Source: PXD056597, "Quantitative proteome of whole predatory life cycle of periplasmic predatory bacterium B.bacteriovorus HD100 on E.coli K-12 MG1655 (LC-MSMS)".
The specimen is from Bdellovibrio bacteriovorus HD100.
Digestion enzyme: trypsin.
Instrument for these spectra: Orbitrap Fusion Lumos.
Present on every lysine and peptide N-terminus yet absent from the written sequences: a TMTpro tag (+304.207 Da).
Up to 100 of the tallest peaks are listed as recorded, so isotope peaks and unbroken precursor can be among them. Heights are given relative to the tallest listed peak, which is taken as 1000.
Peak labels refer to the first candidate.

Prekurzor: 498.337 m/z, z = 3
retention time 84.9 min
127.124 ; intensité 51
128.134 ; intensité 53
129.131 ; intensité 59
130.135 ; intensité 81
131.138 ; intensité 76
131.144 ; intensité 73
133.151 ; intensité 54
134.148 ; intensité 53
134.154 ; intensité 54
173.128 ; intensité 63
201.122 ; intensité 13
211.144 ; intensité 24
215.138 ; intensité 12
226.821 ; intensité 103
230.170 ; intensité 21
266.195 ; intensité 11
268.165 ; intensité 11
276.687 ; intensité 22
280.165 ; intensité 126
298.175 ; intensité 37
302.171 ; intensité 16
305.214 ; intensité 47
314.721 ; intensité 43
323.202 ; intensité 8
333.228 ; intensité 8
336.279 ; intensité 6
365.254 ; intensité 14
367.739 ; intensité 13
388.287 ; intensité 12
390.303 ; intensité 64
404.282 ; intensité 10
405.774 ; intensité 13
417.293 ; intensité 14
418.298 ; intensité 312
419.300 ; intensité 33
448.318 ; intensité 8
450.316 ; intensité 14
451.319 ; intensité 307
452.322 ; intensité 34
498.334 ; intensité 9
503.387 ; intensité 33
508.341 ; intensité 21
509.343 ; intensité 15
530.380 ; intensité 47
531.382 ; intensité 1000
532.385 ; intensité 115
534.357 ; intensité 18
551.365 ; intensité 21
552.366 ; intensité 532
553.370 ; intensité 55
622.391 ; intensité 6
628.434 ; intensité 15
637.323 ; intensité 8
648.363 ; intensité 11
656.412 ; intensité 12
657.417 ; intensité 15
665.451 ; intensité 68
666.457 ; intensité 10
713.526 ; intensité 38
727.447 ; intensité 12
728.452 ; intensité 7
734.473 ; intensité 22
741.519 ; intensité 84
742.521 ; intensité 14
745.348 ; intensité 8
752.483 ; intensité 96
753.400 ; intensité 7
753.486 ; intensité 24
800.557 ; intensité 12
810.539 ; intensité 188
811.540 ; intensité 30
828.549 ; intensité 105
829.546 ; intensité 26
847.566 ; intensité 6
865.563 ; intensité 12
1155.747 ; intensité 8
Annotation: y1 (451.319), y2 (552.366), y2 2+ (276.687), y3 (665.451), y3 2+ (333.228), y4 (752.483), y5 (865.563), b1 (418.298), b2 (531.382), b3 (628.434), b4 (741.519), b5 (828.549), y2-H2O (534.357), y4-H2O (734.473), y4-H2O 2+ (367.739), b5-H2O (810.539), a1 (390.303), a2 (503.387), a4 (713.526), a5 (800.557), parent 3+ (498.334), int(LS-CO) (173.128), int(LS) (201.122), int(LP) (211.144), int(IT) (215.138), int(PLS-H2O) (280.165), int(PLS) (298.175), int(SIT) (302.171), tag ion (305.214), reporter (127.124), reporter (128.134), reporter (129.131), reporter (130.135), reporter (131.138), reporter (131.144), reporter (133.151), reporter (134.148), reporter (134.154), b1 13C (419.300), y1 13C (452.322), b2 13C (532.385), y2 13C (553.370), y3 13C (666.457), b4 13C (742.521), y4 13C (753.486), b5-H2O 13C (811.540), b5 13C (829.546)
Proposed sequence: LLPLSITK, secure
Chemical formula: C58[13C]14H127N11[15N]4O17
Calculated monoisotopic mass: 1491.9885 Da
Explained intensity: 89%
Bonds covered: 7 of 7
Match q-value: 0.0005
From protein: Diaminopimelate epimerase (dapF, Q6MRN0)
Measured neutral mass: 1491.989 Da
Residues the ladder does not order: none